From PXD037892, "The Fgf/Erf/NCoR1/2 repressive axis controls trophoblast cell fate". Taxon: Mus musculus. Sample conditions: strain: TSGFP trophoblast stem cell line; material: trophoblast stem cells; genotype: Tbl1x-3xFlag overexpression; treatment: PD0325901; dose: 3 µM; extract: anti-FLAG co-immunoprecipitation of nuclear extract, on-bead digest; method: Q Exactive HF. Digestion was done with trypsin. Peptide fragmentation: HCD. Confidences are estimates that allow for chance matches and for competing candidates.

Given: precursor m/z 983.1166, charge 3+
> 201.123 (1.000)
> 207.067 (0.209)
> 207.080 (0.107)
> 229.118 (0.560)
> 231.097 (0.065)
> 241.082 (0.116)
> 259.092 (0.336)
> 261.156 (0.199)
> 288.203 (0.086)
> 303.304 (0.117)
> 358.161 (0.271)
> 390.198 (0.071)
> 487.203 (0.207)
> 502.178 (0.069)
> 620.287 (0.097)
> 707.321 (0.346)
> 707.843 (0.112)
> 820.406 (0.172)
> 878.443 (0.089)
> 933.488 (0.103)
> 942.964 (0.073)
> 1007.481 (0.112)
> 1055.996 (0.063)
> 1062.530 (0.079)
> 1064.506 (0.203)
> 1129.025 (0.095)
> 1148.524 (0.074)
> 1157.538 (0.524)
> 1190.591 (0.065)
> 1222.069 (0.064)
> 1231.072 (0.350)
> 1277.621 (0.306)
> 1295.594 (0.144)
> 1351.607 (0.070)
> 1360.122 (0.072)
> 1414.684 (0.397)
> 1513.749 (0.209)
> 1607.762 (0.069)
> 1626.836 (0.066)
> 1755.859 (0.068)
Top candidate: DLEEFGENEEEIVHSQELLSTEENK [0.99]
Precursor mass error: +0.9 ppm
Intensity explained: 91%
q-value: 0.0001
Measured neutral mass: 2946.328 Da
Order taken from the database: D1-L2, T21-E22, N24-K25
Assigned peaks: 201.12 a2 | 229.12 b2 | 1157.54 y20++ | 1414.68 y12 | 1231.07 y21++ | 707.32 y6 | 259.09 internal-EE | 1277.62 y11 | 358.16 b3 | 1513.75 y13 | 487.20 b4 | 1064.51 y18++ | 261.16 y2 | 820.41 y7 | 1295.59 y22++ | 241.08 internal-EE-H2O | 707.84 y12++ | 1007.48 y17++ | 933.49 y8 | 620.29 y5 | 1129.03 y19++ | 878.44 y15++ | 1062.53 y9 | 1148.52 y20-H2O++ | 942.96 y16++ | 1360.12 y23++ | 390.20 y3 | 1351.61 y23-NH3++ | 502.18 internal-ENEE | 1626.84 y14 | 231.10 internal-TE | 1190.59 y10 | 1222.07 y21-H2O++ | 1056.00 y18-NH3++